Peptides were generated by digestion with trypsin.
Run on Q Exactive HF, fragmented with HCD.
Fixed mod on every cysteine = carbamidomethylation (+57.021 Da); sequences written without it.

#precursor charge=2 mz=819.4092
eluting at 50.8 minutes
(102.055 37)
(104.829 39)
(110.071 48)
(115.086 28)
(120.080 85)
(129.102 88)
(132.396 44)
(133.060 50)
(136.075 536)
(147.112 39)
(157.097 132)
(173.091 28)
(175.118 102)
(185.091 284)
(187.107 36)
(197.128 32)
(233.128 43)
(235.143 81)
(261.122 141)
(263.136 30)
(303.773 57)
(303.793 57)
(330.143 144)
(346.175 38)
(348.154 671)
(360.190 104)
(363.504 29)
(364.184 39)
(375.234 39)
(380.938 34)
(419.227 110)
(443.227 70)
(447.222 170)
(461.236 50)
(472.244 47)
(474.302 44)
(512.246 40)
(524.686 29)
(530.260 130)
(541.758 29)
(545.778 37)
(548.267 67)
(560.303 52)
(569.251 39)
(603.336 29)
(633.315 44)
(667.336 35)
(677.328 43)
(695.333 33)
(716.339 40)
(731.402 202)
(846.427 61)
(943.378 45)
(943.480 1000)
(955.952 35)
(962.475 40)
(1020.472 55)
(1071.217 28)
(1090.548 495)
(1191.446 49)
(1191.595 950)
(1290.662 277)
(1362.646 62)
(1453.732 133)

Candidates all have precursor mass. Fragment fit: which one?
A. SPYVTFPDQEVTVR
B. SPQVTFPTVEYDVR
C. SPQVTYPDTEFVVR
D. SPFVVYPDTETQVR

A. Count the b and y ions that match: 17 for A, 3 for B, 4 for C and 3 for D.

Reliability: 99%
Annotation: y1 at 175.118, y3 at 375.234, y4 at 474.302, y6 at 731.402, y7 at 846.427, y8 at 943.480, y8++ at 472.244, y9 at 1090.548, y9++ at 545.778, y10 at 1191.595, y11 at 1290.662, y12 at 1453.732, b2 at 185.091, b3 at 348.154, b4 at 447.222, b5 at 548.267, b6 at 695.333, b3-H2O at 330.143, b5-H2O at 530.260, b6-H2O at 677.328, a2 at 157.097, a4 at 419.227, int. PY-CO at 233.128, int. YV-CO at 235.143, int. PY at 261.122, int. YV at 263.136, int. TFP at 346.175, int. PYV at 360.190, int. YVT at 364.184, int. PYVT at 461.236, int. PDQEV at 569.251, imm E at 102.055, imm F at 120.080, imm Y at 136.075